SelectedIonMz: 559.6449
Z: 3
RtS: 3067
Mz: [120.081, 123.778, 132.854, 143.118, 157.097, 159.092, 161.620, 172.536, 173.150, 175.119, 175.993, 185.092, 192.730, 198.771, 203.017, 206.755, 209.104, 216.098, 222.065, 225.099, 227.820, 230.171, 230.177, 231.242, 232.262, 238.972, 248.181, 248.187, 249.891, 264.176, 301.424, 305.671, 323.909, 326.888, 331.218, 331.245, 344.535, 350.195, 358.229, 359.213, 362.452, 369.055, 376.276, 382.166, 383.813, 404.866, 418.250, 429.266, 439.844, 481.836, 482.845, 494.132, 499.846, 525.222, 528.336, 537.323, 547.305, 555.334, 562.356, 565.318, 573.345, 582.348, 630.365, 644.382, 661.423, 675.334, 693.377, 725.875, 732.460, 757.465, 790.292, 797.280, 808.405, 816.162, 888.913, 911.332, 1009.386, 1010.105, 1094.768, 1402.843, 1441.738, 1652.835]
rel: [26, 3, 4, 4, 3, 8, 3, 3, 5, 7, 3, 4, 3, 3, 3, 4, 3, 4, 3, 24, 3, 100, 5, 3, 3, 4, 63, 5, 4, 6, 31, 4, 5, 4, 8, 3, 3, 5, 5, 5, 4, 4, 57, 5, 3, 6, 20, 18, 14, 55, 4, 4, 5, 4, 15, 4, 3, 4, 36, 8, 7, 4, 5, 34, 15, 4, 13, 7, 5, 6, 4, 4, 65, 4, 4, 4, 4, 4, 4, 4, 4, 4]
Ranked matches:
1. [+229.1629]-TSFQDHAVWK[+229.1629] 99%
Modified residues: a TMT 6/10/11-plex tag on the N-terminus and a TMT 6/10/11-plex tag on K10 | Formula: C72[13C]8H119N17[15N]2O20 | Calculated monoisotopic mass: 1675.9088 Da | Explained intensity: 42% | From protein: Armadillo repeat-containing protein 8 (Armc8, Q9DBR3)
Peak assignments:
ion	m/z
y1	376.276
y2	562.356
y3	661.423
y4	732.460
b1	331.218
b2	418.250
b3	565.318
b4	693.377
b5	808.405
b3-H2O	547.305
a3	537.323
imm. F	120.081
imm. W	159.092
whole tag	230.171

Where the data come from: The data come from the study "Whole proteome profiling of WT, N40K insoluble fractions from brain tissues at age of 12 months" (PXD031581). Biological source: Mus musculus. Insoluble proteome of hippocampus from 12-month-old wild-type and N40K transgenic mice (splicing-related Alzheimer's disease model) was profiled to find protein changes in insoluble fractions. Samples were TMT-multiplexed and fractionated by basic pH reverse-phase chromatography before LC-MS/MS. Conditions of this sample: run type: fraction series; material: hippocampus; time: 12 months of age; extract: RIPA-insoluble fraction (8 M urea, 2% SDS); tmt mix: wild type and N40K transgenic; fraction: 15. The peptides come from proteins digested with trypsin. The peptide ions were fragmented by HCD; the mass spectrometer was Q Exactive HF.